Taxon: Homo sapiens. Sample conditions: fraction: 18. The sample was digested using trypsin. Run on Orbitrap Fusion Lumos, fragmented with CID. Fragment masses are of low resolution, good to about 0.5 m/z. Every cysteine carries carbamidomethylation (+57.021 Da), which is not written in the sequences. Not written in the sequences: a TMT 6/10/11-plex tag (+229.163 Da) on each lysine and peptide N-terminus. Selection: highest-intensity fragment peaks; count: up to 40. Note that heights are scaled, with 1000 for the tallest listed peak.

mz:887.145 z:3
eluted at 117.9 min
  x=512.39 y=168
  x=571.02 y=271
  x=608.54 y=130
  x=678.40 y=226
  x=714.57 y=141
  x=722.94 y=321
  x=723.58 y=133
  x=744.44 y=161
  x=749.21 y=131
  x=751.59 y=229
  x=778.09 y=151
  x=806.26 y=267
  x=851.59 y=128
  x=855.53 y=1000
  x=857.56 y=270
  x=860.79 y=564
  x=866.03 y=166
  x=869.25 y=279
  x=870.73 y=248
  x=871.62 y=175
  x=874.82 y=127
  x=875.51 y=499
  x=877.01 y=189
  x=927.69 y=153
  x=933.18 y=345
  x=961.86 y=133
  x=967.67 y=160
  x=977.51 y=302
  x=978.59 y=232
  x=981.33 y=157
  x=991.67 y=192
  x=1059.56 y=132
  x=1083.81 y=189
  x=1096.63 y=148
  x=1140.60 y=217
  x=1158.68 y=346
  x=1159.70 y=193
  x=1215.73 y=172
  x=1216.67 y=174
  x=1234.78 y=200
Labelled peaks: 678.40: y_6, 977.51: y_10, 722.94: y_14 2+, 751.59: y_15 2+, 851.59: y_17 2+, 744.44: b_5, 857.56: b_6, 1059.56: b_8, 1158.68: b_9, 1215.73: b_10, 778.09: b_13 2+, 870.73: b_15 2+, 927.69: b_16 2+, 991.67: b_18 2+, 1140.60: b_9-H2O, 1083.81: b_20-H2O 2+, 978.59: y_10 isotope, 1159.70: b_9 isotope
Suggested sequence: CLGAIITTVGPELQGNGATTSTIR 0.90
Matched intensity: 41%
Bond coverage: 11 of 23
Observed mass: 2658.413 Da
Order taken from the database: C1-I5, P11-L13, G17-A18, T19-R24